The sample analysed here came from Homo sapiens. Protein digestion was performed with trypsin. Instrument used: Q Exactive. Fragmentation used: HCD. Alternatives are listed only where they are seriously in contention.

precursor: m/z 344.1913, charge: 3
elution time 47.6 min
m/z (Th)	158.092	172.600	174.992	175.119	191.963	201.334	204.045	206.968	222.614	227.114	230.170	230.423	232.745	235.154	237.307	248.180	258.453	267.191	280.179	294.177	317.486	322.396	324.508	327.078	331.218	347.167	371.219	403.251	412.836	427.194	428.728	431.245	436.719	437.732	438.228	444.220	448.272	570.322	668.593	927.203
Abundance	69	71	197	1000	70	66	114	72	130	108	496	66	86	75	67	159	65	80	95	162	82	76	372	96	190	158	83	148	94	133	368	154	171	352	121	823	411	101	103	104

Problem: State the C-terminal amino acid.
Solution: Arginine, R.

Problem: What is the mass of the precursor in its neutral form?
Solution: From (m/z − 1.00728) × 3 we get 1029.552 Da.

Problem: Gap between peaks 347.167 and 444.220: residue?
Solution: The spacing of 97.053 matches proline (P), whose residue mass is 97.053.

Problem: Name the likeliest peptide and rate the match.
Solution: [+229.1629]-GGSRPGDR [almost certain]

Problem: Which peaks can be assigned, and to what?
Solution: 175.12 = y1, 444.22 = y4, 230.17 = intact tag, 428.73 = b7++, 294.18 = b4++, 347.17 = y3, 431.25 = b3, 403.25 = a3, 427.19 = y4-NH3, 222.61 = y4++, 570.32 = b4-NH3, 158.09 = y1-NH3